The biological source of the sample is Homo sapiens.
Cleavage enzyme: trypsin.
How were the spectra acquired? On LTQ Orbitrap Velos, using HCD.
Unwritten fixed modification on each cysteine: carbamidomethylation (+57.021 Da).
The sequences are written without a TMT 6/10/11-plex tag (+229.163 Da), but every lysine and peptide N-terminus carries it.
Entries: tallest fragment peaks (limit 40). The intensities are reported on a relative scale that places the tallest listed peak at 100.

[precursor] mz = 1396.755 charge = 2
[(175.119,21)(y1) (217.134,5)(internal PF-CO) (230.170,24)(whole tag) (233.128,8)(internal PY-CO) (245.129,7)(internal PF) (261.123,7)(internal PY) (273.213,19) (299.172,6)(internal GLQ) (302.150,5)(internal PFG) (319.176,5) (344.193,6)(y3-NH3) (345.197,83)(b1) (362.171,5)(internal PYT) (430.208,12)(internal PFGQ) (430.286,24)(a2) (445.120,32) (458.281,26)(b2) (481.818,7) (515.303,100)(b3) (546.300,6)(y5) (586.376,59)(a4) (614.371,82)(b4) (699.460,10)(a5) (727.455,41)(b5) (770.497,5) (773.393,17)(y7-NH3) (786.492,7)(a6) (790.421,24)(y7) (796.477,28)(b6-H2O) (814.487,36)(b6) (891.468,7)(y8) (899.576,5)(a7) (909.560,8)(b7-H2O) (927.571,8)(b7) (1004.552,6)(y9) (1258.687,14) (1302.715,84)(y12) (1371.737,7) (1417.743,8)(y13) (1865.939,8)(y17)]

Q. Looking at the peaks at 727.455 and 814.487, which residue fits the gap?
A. The residue matching the gap of 87.032 is serine (S), residue mass 87.032.

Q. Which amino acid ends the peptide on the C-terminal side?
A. R (arginine).

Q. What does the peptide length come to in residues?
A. Its length is 24 residues.

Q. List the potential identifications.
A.
* DIGVISLPYTSN(deam)GLQITPFGQSVR - 0.99

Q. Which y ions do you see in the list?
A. y1, y5, y7, y8, y9, y12, y13 and y17.